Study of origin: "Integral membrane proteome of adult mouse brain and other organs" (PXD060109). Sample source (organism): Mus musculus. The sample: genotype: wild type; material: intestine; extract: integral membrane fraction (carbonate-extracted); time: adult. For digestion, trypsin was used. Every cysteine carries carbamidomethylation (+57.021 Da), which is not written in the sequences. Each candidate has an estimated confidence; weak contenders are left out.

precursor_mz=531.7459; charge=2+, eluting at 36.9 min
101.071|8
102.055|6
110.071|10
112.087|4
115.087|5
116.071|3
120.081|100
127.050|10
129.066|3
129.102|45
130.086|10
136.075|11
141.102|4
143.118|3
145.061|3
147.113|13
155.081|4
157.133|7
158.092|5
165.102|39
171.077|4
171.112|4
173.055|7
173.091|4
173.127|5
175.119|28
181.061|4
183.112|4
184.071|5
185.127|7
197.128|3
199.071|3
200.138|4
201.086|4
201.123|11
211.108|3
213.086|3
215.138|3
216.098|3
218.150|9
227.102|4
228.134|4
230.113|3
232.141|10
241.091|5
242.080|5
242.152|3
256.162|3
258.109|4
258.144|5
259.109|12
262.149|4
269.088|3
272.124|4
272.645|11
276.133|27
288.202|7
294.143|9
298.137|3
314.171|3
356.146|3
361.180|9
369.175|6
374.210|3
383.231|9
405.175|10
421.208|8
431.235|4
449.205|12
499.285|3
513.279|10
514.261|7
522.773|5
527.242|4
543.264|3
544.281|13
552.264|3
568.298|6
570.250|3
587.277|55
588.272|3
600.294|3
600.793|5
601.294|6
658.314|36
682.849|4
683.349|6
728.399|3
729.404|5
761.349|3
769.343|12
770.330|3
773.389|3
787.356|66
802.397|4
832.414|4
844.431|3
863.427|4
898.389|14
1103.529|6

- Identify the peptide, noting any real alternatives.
  * FQEAPEEGR (very strong, 99%)

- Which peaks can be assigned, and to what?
  Imm-F 120.081, y7 787.356, y5 587.277, y6 658.314, y1 175.119, b2 276.133, y8-NH3 898.389, b2-NH3 259.109, y7-H2O 769.343, y8-H2O++ 449.205, y2 232.141, b3 405.175, y5++ 294.143, y3 361.180, Imm-Q 101.071, Imm-E 102.055, y1-NH3 158.092, Imm-R-NH3 112.087, internal PE 227.102, internal EA 201.086, internal EA-CO 173.091, internal QE 258.109, internal EAP 298.137, internal QE-CO 230.113, y7-NH3 770.330, internal PEE 356.146, y5-NH3 570.250

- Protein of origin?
  Flavin-containing monooxygenase 5 (Fmo5, P97872), residues 44 to 52.